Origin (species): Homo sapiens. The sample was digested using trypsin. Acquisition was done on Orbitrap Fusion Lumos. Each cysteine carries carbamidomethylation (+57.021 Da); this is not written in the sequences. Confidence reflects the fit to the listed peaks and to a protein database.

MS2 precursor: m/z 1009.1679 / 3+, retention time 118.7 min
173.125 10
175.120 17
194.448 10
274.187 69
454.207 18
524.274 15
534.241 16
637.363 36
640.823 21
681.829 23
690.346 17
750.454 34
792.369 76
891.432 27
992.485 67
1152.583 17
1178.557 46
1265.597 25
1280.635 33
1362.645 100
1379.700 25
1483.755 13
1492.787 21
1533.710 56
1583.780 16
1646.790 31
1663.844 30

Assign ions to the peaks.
{"175.12": "y1", "274.19": "y2", "524.27": "b5", "637.36": "b6", "640.82": "b11^2", "681.83": "y12^2", "690.35": "b12^2", "750.45": "b7", "792.37": "y7", "891.43": "y8", "992.49": "y9", "1152.58": "b10", "1178.56": "y10", "1265.60": "y11", "1280.64": "b11", "1362.65": "y12", "1379.70": "b12", "1492.79": "b13", "1533.71": "y14", "1646.79": "y15", "1663.84": "b15"}

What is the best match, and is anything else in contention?
SSLVHLLCQNQVLGNPSWTVGCSVDVR
ID confidence: very high

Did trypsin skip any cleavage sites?
Zero.